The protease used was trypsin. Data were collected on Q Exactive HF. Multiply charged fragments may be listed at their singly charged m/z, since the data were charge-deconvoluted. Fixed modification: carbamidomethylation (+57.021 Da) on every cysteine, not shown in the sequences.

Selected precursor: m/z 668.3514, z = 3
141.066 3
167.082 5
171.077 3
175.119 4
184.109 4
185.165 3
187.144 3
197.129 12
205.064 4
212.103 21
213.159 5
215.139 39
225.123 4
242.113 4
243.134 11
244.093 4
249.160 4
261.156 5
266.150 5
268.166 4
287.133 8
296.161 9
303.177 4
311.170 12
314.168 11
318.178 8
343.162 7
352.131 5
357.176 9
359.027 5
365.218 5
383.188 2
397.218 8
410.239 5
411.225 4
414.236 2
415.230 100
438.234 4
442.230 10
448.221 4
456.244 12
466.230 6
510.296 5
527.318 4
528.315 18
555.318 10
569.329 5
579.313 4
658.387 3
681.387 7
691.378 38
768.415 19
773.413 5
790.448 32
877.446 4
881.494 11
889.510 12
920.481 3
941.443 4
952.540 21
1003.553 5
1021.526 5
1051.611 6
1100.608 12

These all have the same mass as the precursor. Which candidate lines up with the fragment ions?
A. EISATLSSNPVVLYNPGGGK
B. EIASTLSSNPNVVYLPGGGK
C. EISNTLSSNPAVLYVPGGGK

Answer: B, EIASTLSSNPNVVYLPGGGK.

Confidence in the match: 99%
Identified fragments: 184.11 = internal-NP-CO | 212.10 = internal-NP | 215.14 = a2 | 225.12 = b2-H2O | 243.13 = b2 | 261.16 = y3 | 268.17 = internal-LPG | 296.16 = b3-H2O | 311.17 = internal-PNV | 314.17 = b3 | 318.18 = y4 | 383.19 = b4-H2O | 410.24 = internal-PNVV | 415.23 = y5 | 528.32 = y6 | 691.38 = y7 | 773.41 = y8-NH3 | 790.45 = y8 | 889.51 = y9 | 1003.55 = y10 | 1100.61 = y11